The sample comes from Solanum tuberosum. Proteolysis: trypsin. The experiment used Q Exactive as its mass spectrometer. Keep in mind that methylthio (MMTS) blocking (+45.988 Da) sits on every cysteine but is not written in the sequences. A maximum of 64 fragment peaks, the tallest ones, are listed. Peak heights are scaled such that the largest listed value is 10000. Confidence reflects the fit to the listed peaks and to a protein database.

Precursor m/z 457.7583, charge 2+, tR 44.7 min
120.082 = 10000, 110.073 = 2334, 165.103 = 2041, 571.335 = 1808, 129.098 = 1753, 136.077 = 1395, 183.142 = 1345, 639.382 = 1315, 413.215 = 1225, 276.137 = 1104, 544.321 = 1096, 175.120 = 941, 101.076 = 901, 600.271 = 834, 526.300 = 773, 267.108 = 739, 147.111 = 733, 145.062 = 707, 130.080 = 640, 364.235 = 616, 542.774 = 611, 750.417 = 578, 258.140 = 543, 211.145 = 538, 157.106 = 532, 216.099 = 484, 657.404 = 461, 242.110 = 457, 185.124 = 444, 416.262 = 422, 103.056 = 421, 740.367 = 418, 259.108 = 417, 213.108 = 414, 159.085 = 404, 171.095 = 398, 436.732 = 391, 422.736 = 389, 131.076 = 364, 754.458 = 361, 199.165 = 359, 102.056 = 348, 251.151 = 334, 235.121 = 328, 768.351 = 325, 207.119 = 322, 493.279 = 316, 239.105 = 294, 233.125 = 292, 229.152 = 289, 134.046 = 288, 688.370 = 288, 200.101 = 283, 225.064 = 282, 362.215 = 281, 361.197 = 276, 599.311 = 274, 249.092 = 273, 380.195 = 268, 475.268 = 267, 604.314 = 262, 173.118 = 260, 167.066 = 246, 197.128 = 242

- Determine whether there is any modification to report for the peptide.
  None.

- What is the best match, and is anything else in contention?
  FQLLHEK, probable, 90%

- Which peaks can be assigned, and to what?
  E immonium at 102.056; H immonium at 110.073; F immonium at 120.082; y1 at 147.111; y2-H2O at 258.140; b2-NH3 at 259.108; b2 at 276.137; internal-LLH at 364.235; internal-LHE at 380.195; y3 at 413.215; internal-LLHE at 493.279; y4 at 526.300; y5 at 639.382; y6-NH3 at 750.417

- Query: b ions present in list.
  b2.

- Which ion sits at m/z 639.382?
  You are looking at y5 at m/z 639.382, which corresponds to the last 5 residues (LLHEK), charge 1+.

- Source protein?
  glutathione transferase (KY290_002054, A0ABQ7WP00), residues 213 to 219; number of other genes with the same peptide: 1.